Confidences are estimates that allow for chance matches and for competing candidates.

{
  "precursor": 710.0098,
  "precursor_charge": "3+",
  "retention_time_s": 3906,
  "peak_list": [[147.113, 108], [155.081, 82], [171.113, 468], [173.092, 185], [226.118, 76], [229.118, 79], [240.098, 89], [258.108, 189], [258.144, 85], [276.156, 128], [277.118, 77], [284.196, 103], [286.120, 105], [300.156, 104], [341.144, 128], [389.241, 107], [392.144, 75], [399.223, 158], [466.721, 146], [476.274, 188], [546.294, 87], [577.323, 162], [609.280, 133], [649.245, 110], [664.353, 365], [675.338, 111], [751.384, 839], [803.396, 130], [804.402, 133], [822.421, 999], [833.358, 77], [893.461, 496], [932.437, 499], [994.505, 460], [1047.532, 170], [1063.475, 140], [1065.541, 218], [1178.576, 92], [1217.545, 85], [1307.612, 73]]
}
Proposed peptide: VALDFEQEMATAASSTSLEK
Assignment confidence: very strong
PTMs: none
Molecular formula: C90H146N22O35S
Calculated monoisotopic mass: 2127.0042 Da
Bond coverage: 18 of 19
Protein's organism: Psylliodes chrysocephalus
Cleavage: one end was not made by the enzyme
Residues whose order the peaks leave open: V1-A2
Ion assignments:
y1	147.113
internal-AT-H2O	155.081
b2	171.113
internal-AT	173.092
internal-LD	229.118
internal-EQ-H2O	240.098
internal-EQ	258.108
y2-H2O	258.144
y2	276.156
internal-FE	277.118
b3	284.196
internal-ALD	300.156
y3	389.241
internal-DFE	392.144
b4	399.223
y4	476.274
b5	546.294
y5	577.323
y6	664.353
b6	675.338
y7	751.384
b7	803.396
y8-H2O	804.402
y8	822.421
y9	893.461
b8	932.437
y10	994.505
y11-H2O	1047.532
b9	1063.475
y11	1065.541
y12-H2O	1178.576
b11-H2O	1217.545
y13-H2O	1307.612

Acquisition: Source species: Psylliodes chrysocephalus. Sample details: material: whole body, adult females (pool of 4). Protease used: trypsin. Fragment spectra were generated by HCD and measured on Q Exactive.